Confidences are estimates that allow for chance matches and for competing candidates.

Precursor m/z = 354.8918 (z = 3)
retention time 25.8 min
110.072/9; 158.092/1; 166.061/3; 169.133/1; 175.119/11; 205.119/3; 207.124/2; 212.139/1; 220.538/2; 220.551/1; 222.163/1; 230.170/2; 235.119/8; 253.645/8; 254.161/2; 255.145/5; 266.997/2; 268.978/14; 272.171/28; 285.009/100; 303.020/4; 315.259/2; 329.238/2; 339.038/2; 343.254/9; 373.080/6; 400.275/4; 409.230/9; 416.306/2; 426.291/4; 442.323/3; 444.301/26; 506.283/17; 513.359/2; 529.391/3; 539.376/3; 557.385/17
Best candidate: (tmt)-LTLPHPR
Match confidence: confident, 99%
Monoisotopic mass: 1061.6549 Da
Backbone bonds with an ion: 6 of 6
Species: Oceanidesulfovibrio marinus
Neutral mass: 1061.654 Da
Residues the ladder does not order: none
Labelled peaks: 175.119 (y1 +R), 272.171 (y2 +P), 409.230 (y3 +H), 205.119 (y3^2+), 506.283 (y4 +P), 253.645 (y4^2+), 343.254 (b1 +(tmt)-L), 444.301 (b2 +T), 557.385 (b3 +L), 158.092 (y1-NH3), 254.161 (y2-H2O), 255.145 (y2-NH3), 426.291 (b2-H2O), 539.376 (b3-H2O), 315.259 (a1), 416.306 (a2), 529.391 (a3), 207.124 (PH-CO internal), 235.119 (PH internal), 110.072 (imm(H)), 230.170 (whole tag)

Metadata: Material from Oceanidesulfovibrio marinus was analysed. The sample: run type: fraction series; strain: CS1; material: cells. Proteins were cut into peptides with trypsin. Instrument and fragmentation method: Q Exactive Plus, HCD.